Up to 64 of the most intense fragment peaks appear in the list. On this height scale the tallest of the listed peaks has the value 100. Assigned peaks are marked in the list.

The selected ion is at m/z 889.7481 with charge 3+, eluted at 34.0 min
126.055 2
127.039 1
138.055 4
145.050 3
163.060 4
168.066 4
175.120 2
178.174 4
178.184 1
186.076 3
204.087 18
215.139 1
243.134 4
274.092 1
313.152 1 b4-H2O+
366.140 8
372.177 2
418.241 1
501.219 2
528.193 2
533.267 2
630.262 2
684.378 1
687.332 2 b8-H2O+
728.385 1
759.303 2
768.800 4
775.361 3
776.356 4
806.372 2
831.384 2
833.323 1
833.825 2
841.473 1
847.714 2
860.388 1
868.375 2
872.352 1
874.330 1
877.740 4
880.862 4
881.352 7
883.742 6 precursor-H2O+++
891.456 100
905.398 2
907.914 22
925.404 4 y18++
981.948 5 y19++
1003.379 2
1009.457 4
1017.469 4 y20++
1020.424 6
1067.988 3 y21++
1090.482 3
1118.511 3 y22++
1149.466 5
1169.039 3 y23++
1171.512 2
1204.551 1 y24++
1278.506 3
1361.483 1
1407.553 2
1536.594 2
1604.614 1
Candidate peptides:
  SATATTTAIATTTTTTSAGHSDC(+57.02)SSHK (90%)
Modifications: carbamidomethylation on C23
Elemental formula: C105H175N33O46S
Precursor error: +5.1 ppm
Share of listed intensity explained: 10%
Bonds covered: 7 of 26
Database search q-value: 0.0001
Species: Mus musculus
Precursor neutral mass: 2666.222 Da
Order taken from the database: S1-T3, A10-K27

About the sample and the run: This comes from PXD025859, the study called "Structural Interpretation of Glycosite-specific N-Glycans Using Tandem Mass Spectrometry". Sample details: organism: Mus musculus; material: brain; treatment: hexosaminidase. enzyme=trypsin. These are HCD spectra acquired on Orbitrap Fusion Lumos.